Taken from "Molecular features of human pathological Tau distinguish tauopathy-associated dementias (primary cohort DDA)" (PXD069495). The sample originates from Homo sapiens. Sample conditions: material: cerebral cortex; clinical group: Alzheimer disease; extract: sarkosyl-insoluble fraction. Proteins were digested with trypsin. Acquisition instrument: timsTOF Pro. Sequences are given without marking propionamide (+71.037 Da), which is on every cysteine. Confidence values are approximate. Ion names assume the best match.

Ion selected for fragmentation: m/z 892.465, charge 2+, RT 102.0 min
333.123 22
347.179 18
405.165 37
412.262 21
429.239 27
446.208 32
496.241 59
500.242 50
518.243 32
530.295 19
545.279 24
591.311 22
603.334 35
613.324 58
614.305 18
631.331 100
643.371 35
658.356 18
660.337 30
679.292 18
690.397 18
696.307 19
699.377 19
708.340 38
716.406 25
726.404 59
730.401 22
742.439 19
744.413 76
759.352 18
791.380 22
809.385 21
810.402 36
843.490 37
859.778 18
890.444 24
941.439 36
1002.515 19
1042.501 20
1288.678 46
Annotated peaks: 496.24 is y4; 810.40 is y7 +SNL; 941.44 is y8 +M; 405.17 is b4; 518.24 is b5 +L; 631.33 is b6 +L; 744.41 is b7 +L; 843.49 is b8 +V; 1288.68 is b12; 591.31 is y5-H2O; 500.24 is b5-H2O; 613.32 is b6-H2O; 726.40 is b7-H2O; 603.33 is a6; 333.12 is internal-MSN; 446.21 is internal-MSNL
Assignment: TTSDLLLVMSNLYSLN 90%
Theoretical neutral mass: 1782.9074 Da | Share of listed intensity explained: 58% | Backbone bonds with an ion: 7 of 15 | Taxon: Homo sapiens | Precursor neutral mass: 1782.915 Da | Specificity: one end was not made by the enzyme